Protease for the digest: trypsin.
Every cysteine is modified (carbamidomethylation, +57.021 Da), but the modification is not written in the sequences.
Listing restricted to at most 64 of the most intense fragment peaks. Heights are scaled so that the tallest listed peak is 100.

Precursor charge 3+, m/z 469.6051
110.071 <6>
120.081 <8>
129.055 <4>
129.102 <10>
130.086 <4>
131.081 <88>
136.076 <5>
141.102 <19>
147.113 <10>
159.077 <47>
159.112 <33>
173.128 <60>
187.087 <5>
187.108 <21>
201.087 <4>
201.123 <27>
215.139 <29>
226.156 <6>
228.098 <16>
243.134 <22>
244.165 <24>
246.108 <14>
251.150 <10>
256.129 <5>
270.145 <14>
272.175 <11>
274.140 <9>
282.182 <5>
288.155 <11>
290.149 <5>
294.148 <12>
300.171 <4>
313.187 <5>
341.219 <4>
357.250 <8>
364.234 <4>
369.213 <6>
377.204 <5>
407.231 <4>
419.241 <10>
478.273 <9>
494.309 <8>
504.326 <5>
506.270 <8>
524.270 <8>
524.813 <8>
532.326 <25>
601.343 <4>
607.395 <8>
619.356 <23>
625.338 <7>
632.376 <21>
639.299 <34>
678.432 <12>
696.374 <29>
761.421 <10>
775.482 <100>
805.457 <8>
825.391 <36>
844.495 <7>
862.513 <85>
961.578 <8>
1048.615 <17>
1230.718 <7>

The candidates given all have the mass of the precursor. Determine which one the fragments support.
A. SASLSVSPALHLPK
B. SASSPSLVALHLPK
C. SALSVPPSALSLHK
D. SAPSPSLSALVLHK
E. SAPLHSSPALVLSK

SASLSVSPALHLPK, choice A. Looking at matched b and y ions, we get 13 for A, 8 for B, 4 for C, 3 for D and 6 for E.

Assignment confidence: 99%
Assignments:
110.071  immonium H
129.102  y1-H2O+
130.086  y1-NH3+
131.081  a2+
147.113  y1+
159.077  b2+
159.112  int. SV-CO
173.128  int. SL-CO
187.108  int. SV
201.123  int. SL
226.156  y2-H2O+
228.098  b3-H2O+
244.165  y2+
246.108  b3+
251.150  int. LH
256.129  int. SPA
270.145  int. SLS-H2O
274.140  int. SVS
282.182  int. PAL
288.155  int. SLS
357.250  y3+
364.234  int. LHL
369.213  int. SPAL
419.241  int. PALH
494.309  y4+
524.813  y10++
532.326  int. PALHL
607.395  y5+
678.432  y6+
775.482  y7+
844.495  y8-H2O+
862.513  y8+
961.578  y9+
1048.615  y10+
1230.718  y12-H2O+